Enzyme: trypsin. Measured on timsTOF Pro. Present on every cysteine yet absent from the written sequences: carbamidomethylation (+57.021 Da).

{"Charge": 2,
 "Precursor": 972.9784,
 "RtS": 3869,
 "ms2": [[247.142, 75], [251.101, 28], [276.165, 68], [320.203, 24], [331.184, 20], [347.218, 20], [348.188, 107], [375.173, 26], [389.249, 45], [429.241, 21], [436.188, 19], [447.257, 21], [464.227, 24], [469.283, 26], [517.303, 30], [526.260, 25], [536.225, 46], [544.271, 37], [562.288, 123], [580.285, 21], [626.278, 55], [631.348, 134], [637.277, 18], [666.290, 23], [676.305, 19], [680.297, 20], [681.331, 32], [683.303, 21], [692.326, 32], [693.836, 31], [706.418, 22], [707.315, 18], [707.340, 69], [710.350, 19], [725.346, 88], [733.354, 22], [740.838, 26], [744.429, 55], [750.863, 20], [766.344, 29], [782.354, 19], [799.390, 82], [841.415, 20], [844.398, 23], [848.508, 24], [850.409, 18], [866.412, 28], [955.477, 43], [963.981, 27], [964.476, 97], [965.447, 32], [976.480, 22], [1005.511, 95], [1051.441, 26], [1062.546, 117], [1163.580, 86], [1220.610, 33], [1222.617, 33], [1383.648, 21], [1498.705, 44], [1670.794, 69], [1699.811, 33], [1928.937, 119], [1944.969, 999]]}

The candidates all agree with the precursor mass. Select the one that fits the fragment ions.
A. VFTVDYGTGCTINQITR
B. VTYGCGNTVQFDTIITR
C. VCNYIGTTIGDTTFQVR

The answer is A, VFTVDYGTGCTINQITR.

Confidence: 99%
What each peak is: {"b2": 247.142, "y2": 276.165, "a3": 320.203, "b3": 348.188, "y3": 389.249, "b4-H2O": 429.241, "b4": 447.257, "y4": 517.303, "b5-H2O": 544.271, "b5": 562.288, "y5": 631.348, "y12++": 692.326, "b6-H2O": 707.340, "b6": 725.346, "y13-H2O++": 740.838, "y6": 744.429, "b7": 782.354, "y14++": 799.390, "parent-H2O++": 963.981, "parent-NH3++": 964.476, "y8": 1005.511, "y9": 1062.546, "y10": 1163.580, "y11": 1220.610, "y12": 1383.648, "y13": 1498.705}